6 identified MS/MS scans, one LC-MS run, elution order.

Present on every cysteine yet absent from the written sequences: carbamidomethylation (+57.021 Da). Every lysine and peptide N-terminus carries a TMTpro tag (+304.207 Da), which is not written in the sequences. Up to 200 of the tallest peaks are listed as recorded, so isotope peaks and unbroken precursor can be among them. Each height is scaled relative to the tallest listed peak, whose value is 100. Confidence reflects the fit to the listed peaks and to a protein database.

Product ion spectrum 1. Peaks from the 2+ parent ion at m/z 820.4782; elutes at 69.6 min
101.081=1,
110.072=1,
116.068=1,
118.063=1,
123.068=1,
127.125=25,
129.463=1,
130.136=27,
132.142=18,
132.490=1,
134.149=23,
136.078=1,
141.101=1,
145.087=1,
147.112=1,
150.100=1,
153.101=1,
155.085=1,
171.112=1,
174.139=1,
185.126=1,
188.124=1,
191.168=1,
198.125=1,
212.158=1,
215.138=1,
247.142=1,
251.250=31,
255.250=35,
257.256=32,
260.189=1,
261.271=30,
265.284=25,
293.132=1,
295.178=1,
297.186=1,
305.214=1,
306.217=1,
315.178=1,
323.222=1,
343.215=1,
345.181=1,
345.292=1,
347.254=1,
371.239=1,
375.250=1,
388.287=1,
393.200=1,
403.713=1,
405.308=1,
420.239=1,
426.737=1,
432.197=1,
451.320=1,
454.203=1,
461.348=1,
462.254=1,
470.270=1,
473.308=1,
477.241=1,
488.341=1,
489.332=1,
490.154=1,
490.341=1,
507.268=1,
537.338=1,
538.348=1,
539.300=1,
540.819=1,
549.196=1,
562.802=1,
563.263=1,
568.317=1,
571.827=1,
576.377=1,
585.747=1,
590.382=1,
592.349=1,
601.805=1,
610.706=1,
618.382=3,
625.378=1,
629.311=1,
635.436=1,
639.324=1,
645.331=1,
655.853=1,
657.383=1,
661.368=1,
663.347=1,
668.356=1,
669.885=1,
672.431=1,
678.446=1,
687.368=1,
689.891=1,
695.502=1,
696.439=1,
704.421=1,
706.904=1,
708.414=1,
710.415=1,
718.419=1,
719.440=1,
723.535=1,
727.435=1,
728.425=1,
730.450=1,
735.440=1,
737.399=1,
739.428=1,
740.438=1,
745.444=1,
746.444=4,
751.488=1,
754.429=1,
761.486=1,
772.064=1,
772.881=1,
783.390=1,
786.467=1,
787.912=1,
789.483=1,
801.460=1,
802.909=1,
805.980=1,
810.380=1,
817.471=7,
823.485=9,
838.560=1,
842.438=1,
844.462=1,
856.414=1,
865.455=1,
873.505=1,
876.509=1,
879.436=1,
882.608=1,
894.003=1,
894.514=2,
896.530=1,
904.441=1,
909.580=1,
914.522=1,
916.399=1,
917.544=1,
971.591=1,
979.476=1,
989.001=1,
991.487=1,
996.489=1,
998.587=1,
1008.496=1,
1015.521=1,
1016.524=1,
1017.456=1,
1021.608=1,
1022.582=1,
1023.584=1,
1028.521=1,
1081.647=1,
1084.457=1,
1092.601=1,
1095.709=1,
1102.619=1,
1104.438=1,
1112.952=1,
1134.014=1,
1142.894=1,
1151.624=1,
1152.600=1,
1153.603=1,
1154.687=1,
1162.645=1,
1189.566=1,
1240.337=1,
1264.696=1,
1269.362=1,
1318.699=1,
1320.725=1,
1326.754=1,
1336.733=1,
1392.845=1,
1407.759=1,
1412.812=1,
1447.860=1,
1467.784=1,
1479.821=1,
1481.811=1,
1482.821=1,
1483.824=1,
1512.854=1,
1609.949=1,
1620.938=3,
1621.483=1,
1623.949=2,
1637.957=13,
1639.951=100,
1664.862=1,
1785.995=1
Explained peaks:
mz,ion
451.320,y1 +K
538.348,y2 +S
625.378,y3 +S
823.485,y5 +PT
894.514,y6 +A
1022.582,y7 +Q
1151.624,y8 +E
1264.696,y9 +L
489.332,b2 +AL
618.382,b3 +E
746.444,b4 +Q
817.471,b5 +A
914.522,b6 +P
1102.619,b8 +TS
708.414,y4-H2O
876.509,y6-H2O
728.425,b4-H2O
896.530,b6-H2O
461.348,a2
590.382,a3
1639.951,precursor
305.214,intact tag
127.125,reporter ion
130.136,reporter ion
132.142,reporter ion
134.149,reporter ion
306.217,intact tag isotope
1023.584,y7 isotope
Rank 1: ALEQAPTSSK
Assignment confidence: fairly high
Modifications: only the fixed ones
Formula: C59[13C]14H124N14[15N]4O23
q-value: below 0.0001
Observed mass: 1638.942 Da

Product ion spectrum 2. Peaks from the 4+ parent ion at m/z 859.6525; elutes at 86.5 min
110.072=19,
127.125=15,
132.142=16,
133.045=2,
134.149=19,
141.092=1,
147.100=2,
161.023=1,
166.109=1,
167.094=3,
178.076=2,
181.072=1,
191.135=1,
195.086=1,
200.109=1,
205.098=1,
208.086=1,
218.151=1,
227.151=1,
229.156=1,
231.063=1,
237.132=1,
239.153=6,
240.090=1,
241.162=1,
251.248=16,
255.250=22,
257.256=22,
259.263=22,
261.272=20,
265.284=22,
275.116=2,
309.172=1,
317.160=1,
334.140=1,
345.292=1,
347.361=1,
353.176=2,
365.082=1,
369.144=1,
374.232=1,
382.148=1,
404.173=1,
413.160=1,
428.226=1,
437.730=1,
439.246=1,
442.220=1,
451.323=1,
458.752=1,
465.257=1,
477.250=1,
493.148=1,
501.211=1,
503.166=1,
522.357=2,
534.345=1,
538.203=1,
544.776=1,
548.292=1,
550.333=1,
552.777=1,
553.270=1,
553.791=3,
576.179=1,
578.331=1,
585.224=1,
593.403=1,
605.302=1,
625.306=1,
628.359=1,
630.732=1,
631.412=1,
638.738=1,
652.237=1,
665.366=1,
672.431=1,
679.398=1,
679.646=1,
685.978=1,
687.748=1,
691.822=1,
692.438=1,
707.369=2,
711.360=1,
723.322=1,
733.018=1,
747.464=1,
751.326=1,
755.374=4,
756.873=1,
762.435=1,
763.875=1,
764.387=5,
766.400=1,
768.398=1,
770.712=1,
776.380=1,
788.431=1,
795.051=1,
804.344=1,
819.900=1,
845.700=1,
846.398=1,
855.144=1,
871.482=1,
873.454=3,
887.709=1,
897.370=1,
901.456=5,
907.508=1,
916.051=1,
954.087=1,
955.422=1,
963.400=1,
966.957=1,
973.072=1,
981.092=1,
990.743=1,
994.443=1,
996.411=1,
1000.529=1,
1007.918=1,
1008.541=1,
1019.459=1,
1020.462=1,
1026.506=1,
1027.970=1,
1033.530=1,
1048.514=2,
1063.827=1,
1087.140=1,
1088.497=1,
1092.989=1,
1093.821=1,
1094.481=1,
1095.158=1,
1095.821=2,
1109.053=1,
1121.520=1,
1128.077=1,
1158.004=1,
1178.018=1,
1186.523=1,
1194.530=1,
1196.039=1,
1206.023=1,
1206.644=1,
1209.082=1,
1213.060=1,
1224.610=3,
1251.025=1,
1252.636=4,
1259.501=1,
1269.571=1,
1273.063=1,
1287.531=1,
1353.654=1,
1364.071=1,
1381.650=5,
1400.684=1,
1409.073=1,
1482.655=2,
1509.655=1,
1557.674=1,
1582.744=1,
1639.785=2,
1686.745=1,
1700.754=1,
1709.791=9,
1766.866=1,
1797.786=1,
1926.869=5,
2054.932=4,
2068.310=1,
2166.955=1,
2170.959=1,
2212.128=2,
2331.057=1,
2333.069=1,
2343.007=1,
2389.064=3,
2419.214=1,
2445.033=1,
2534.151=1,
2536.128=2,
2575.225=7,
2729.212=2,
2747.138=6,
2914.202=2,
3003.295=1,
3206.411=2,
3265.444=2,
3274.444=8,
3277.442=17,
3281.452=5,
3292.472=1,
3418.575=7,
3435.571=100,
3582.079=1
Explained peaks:
mz,ion
451.323,y1 +K
522.357,y2 +A
593.403,y3 +A
747.464,y5 +GP
374.232,y5^2
907.508,y6 +C
1008.541,y7 +T
711.360,y10^2 +RPC
819.900,y12^2 +GC
1766.866,y13 +Q
1926.869,y14 +C
2054.932,y15 +Q
1027.970,y15^2
2331.057,y17 +FE
1194.530,y18^2 +G
845.700,y19^3 +F
2729.212,y21 +GH
578.331,b2 +CL
707.369,b3 +E
764.387,b4 +G
901.456,b5 +H
1048.514,b6 +F
553.270,b7^2 +G
1381.650,b9 +FE
755.374,b10^2 +Q
1797.786,b12 +CQ
1007.918,b14^2 +GC
2170.959,b15 +R
916.051,b20^3
2914.202,b22 +PA
672.431,y4-H2O
955.422,y14-NH3^2
1019.459,y15-NH3^2
2166.955,y16-NH3
442.220,b5-H2O^2
1206.023,b17-NH3^2
550.333,a2
873.454,a5
1353.654,a9
855.144,precursor-H2O^4
3435.571,precursor
110.072,H immonium
127.125,reporter ion
132.142,reporter ion
134.149,reporter ion
Rank 1: CLEGHFGFEQCQGCRPCTCGPAAK
Assignment confidence: fairly high
Modifications: only the fixed ones
Formula: C131[13C]14H225N39[15N]4O43S5
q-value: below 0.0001
Source protein: Laminin subunit alpha-5 (Lama5, G3HGW6)
Position in protein: 2056-2079
Observed mass: 3434.581 Da

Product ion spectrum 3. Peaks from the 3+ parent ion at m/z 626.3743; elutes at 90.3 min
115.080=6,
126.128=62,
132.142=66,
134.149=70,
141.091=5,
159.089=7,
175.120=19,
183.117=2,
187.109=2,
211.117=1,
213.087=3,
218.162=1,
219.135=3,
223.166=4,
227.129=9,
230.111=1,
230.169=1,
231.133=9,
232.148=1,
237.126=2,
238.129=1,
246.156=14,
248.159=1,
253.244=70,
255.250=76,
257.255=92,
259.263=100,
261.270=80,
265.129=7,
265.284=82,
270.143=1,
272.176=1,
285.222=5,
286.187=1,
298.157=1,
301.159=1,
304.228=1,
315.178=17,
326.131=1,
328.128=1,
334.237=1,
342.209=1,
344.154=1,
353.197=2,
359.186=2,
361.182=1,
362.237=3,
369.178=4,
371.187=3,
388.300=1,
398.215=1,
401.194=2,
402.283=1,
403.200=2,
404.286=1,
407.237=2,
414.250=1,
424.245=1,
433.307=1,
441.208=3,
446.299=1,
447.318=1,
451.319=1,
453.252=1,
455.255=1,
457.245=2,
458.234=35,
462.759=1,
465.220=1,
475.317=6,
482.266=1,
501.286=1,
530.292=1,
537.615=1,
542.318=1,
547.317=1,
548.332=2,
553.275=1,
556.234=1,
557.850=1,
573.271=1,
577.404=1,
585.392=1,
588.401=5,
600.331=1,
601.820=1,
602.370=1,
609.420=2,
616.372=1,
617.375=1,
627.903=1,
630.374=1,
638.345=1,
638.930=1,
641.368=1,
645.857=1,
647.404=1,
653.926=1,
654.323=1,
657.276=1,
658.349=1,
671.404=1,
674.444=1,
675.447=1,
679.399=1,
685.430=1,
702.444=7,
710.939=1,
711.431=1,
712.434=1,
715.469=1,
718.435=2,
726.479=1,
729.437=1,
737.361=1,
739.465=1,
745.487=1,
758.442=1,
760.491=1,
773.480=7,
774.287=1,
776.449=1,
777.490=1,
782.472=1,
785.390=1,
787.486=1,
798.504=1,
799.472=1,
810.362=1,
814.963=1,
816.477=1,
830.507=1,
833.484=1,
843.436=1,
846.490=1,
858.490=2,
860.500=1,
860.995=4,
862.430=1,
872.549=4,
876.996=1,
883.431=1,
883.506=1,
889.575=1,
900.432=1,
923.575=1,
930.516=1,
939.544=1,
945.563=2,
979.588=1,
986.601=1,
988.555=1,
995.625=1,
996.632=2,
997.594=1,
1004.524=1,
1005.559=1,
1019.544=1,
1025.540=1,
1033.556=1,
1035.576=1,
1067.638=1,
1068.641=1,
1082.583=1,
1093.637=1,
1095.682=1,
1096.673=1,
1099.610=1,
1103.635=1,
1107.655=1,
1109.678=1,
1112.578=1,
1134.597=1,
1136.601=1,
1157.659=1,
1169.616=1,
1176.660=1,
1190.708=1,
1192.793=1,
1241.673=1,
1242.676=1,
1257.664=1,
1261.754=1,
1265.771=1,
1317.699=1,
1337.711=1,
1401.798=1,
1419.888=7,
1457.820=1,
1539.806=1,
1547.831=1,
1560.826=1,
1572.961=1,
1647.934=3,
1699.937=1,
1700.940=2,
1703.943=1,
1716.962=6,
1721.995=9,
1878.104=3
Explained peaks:
mz,ion
175.120,y1 +R
246.156,y2 +A
361.182,y3 +D
458.234,y4 +P
1005.559,y6 +KD
758.442,y11^2
362.237,b1 +G
475.317,b2 +I
588.401,b3 +I
702.444,b4 +N
773.480,b5 +A
872.549,b6 +V
1419.888,b8 +KD
816.477,b10^2 +PD
344.154,y3-NH3
441.208,y4-NH3
556.234,y5-NH3
1157.659,y8-H2O
334.237,a1
447.318,a2
745.487,a5
126.128,reporter ion
132.142,reporter ion
134.149,reporter ion
Rank 1: GIINAVKDPDAR
Assignment confidence: fairly high
Modifications: only the fixed ones
Formula: C70[13C]14H143N19[15N]4O24
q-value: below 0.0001
Source protein: NADH dehydrogenase [ubiquinone] 1 alpha subcomplex subunit 9, mitochondrial (Ndufa9, G3GUK6)
Position in protein: 248-259
Observed mass: 1876.101 Da

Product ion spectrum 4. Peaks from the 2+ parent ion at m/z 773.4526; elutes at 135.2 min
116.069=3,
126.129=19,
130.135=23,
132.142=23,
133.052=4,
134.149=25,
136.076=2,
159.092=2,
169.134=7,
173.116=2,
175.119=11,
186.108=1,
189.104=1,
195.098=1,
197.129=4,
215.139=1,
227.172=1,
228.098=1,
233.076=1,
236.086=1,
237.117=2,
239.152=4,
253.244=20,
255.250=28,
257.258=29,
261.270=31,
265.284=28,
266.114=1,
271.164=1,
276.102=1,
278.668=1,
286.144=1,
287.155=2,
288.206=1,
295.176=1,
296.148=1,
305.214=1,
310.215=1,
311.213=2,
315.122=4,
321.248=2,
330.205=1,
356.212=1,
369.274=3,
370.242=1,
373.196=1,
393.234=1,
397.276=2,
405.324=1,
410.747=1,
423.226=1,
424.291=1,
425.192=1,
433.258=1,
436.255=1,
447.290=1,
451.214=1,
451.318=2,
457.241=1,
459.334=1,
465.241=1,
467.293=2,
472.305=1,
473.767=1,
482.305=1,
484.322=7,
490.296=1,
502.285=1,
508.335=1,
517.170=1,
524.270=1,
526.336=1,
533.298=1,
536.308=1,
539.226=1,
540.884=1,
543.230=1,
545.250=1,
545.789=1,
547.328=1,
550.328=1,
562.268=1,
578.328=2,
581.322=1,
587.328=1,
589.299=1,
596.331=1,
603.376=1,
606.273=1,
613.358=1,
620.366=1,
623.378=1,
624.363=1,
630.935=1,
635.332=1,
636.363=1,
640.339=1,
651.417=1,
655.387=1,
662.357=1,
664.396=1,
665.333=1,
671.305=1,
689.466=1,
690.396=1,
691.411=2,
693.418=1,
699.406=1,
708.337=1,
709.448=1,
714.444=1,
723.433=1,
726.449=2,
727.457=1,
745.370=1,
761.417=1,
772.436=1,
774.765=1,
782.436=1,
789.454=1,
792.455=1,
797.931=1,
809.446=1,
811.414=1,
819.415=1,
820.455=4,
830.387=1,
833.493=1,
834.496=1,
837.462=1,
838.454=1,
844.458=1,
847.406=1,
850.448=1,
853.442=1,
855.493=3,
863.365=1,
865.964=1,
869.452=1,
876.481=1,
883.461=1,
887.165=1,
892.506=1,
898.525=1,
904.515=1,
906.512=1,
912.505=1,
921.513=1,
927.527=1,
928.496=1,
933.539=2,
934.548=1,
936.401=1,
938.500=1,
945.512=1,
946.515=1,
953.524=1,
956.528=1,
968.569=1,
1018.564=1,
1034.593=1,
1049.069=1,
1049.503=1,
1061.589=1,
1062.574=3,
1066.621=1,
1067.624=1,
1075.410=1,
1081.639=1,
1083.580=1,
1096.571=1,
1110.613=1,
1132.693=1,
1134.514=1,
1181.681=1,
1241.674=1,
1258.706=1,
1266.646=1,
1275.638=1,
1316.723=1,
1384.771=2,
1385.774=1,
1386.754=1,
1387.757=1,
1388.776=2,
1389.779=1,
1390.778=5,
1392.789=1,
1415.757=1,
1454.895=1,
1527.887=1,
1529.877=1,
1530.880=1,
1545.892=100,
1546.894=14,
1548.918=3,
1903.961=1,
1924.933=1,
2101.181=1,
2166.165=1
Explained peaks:
mz,ion
175.119,y1 +R
288.206,y2 +L
484.322,y4 +PV
726.449,y6 +LE
855.493,y7 +E
968.569,y8 +I
465.241,b1 +C
578.328,b2 +L
691.411,b3 +I
820.455,b4 +E
933.539,b5 +L
1062.574,b6 +E
1258.706,b8 +PV
370.242,y3-NH3
467.293,y4-NH3
550.328,a2
792.455,a4
1545.892,precursor
305.214,intact tag
126.129,reporter ion
130.135,reporter ion
132.142,reporter ion
134.149,reporter ion
727.457,y6 isotope
934.548,b5 isotope
1546.894,precursor isotope
Rank 1: CLIELEPVLR
Assignment confidence: fairly high
Modifications: only the fixed ones
Formula: C63[13C]7H121N15[15N]2O19S
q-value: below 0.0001
Observed mass: 1544.891 Da

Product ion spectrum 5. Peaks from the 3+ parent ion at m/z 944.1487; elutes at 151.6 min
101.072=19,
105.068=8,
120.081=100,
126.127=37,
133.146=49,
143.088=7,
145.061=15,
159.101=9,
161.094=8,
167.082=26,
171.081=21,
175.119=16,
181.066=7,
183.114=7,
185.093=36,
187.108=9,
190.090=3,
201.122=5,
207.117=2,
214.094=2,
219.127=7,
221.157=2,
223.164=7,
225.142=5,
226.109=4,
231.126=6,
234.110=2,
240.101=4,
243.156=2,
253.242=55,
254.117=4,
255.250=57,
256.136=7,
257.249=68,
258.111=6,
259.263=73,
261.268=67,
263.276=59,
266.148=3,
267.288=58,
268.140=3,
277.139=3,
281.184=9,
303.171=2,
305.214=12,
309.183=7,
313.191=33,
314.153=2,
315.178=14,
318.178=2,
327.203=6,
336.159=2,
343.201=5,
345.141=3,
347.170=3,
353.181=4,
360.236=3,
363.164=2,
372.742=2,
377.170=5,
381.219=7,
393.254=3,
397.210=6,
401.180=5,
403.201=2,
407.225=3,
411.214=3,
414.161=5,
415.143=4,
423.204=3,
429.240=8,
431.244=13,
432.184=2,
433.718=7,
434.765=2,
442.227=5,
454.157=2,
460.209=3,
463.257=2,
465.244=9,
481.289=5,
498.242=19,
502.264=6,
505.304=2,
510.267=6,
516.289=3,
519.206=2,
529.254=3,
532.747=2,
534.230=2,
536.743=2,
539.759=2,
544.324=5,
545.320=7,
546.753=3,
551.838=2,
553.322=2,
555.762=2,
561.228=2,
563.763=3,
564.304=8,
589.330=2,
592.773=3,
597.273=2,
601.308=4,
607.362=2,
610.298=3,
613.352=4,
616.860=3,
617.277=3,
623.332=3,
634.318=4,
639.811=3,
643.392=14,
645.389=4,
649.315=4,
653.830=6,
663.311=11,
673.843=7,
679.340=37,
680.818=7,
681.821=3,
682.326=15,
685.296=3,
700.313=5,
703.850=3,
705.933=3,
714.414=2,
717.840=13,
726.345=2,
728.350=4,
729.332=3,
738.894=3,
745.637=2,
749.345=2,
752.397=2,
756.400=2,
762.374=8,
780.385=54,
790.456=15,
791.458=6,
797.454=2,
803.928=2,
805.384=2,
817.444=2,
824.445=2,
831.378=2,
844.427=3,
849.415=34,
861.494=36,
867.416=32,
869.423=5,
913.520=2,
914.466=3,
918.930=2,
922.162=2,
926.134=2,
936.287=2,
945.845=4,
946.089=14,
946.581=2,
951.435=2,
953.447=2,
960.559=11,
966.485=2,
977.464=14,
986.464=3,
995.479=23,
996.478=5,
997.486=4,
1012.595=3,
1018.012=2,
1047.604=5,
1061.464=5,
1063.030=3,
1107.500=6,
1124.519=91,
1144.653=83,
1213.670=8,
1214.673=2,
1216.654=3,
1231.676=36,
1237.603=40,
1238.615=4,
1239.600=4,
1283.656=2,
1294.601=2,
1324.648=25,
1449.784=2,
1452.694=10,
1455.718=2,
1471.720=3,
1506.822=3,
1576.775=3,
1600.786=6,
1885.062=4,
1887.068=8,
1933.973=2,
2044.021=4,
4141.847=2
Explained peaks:
mz,ion
175.119,y1 +R
544.324,y4 +LQQ
643.392,y5 +V
790.456,y6 +F
861.494,y7 +A
960.559,y8 +V
1047.604,y9 +S
1144.653,y10 +P
1231.676,y11 +S
1449.784,y13 +AF
1506.822,y14 +G
465.244,b1 +C
564.304,b2 +V
679.340,b3 +D
780.385,b4 +T
867.416,b5 +S
995.479,b6 +Q
1124.519,b7 +E
1237.603,b8 +L
1324.648,b9 +S
1452.694,b11 +GA
1213.670,y11-H2O
762.374,b4-H2O
849.415,b5-H2O
977.464,b6-H2O
1107.500,b7-NH3
752.397,a4
145.061,int(SG)
167.082,int(SP-H2O)
183.114,int(LS-H2O)
185.093,int(SP)
187.108,int(SV)
201.122,int(LS)
345.141,int(SQE)
363.164,int(SGAF)
502.264,int(PSVAF)
101.072,Q immonium
120.081,F immonium
305.214,intact tag
126.127,reporter ion
133.146,reporter ion
791.458,y6 isotope
996.478,b6 isotope
997.486,b6 2nd isotope
1214.673,y11-H2O isotope
1238.615,b8 isotope
Rank 1: CVDTSQELSGAFSPSVAFVLQQR
Assignment confidence: high
Modifications: only the fixed ones
Formula: C117[13C]7H197N31[15N]2O40S
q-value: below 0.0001
Observed mass: 2829.424 Da

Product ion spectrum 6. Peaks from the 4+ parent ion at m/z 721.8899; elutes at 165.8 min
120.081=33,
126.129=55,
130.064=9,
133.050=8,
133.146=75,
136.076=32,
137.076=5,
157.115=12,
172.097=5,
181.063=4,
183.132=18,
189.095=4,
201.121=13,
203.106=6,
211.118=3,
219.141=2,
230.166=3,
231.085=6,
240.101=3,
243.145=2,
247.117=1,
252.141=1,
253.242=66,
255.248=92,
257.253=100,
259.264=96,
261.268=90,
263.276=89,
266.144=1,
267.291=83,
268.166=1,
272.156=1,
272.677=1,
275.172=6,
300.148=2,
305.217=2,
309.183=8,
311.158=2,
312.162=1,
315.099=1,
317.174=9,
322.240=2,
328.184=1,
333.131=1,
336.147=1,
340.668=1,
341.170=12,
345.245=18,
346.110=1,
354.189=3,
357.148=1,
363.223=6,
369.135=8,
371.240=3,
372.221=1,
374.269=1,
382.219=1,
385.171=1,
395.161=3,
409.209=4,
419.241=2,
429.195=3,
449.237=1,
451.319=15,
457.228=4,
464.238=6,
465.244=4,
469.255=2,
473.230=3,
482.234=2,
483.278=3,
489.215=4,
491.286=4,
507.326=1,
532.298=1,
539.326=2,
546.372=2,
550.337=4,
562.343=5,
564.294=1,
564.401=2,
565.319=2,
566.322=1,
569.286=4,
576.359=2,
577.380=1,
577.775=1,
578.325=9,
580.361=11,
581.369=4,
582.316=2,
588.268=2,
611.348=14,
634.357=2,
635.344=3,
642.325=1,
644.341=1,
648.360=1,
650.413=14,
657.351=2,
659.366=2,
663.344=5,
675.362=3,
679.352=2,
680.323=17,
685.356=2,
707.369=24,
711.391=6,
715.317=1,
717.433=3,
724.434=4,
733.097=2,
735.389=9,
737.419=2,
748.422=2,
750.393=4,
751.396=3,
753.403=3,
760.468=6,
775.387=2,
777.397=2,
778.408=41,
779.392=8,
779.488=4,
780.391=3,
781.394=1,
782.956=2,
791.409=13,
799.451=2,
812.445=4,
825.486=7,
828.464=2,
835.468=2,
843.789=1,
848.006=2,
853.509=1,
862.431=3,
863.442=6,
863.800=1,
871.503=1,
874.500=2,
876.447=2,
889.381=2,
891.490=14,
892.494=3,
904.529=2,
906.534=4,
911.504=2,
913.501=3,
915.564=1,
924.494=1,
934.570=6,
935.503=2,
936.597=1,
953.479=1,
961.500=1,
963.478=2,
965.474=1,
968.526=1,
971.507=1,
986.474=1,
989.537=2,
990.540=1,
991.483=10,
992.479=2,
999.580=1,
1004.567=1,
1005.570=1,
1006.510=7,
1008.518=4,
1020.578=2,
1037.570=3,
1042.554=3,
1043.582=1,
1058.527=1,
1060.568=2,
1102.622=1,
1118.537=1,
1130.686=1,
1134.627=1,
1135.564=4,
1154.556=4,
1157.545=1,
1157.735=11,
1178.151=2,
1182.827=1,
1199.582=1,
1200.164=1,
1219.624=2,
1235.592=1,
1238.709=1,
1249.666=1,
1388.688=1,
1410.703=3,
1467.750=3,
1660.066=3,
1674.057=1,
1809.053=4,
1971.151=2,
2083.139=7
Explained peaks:
mz,ion
451.319,y1 +K
650.413,y3 +AQ
906.534,y5 +QQ
1037.570,y6 +M
578.325,b2 +CI
707.369,b3 +E
778.408,b4 +A
891.490,b5 +L
1006.510,b6 +D
1135.564,b7 +E
1388.688,b10-H2O
550.337,a2
126.129,reporter ion
133.146,reporter ion
892.494,b5 isotope
Rank 1: CIEALDELASLQVTMQQAQK
Assignment confidence: fairly high
Modifications: only the fixed ones
Formula: C111[13C]14H212N28[15N]4O40S2
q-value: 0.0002
Observed mass: 2883.530 Da

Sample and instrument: The sample comes from Cricetulus griseus. Recorded for this sample: run type: fraction series; strain: CHO-K1 GS; material: cells; extract: tryptic peptides, high pH reversed-phase fraction; fraction: fraction 3. Cleaved with trypsin. MS/MS acquired on timsTOF Pro.